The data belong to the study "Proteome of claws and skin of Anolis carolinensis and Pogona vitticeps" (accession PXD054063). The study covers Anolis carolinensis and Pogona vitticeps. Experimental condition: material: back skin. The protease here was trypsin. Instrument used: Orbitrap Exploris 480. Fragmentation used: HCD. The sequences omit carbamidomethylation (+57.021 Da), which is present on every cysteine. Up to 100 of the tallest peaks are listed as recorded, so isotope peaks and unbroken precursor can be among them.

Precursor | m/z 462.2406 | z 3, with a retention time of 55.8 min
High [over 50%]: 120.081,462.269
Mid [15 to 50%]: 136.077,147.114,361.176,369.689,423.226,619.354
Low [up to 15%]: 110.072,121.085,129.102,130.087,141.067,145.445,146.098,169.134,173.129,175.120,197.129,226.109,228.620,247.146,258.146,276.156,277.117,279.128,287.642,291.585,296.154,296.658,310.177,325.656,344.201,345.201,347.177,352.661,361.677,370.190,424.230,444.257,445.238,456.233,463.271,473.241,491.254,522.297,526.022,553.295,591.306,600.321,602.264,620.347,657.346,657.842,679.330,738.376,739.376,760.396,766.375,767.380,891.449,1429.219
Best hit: ANNRYFPVFEK [firm]
Chemical formula: C65H93N17O17
Calculated mass: 1383.6935 Da
Precursor error: +4.6 ppm
Share of listed intensity explained: 53%
Bond coverage: 8 of 10
Order not shown by the fragments: N3-R4, Y5-F6
Annotation: 120.081 immonium F; 121.085 immonium F isotope; 129.102 y1-H2O+; 130.087 y1-NH3+; 136.077 immonium Y; 147.114 y1+; 169.134 int(PV-CO); 197.129 int(PV); 228.620 b4++; 247.146 int(VF); 258.146 y2-H2O+; 276.156 y2+; 277.117 int(FE); 310.177 y5++; 344.201 int(FPV); 423.226 y3+; 424.230 y3+ isotope; 456.233 b4+; 473.241 b8-NH3++; 522.297 y4+; 591.306 y9-H2O++; 600.321 y9++; 602.264 b5-NH3+; 619.354 y5+; 657.346 y10++; 738.376 a6+; 739.376 a6+ isotope; 766.375 b6+; 767.380 b6+ isotope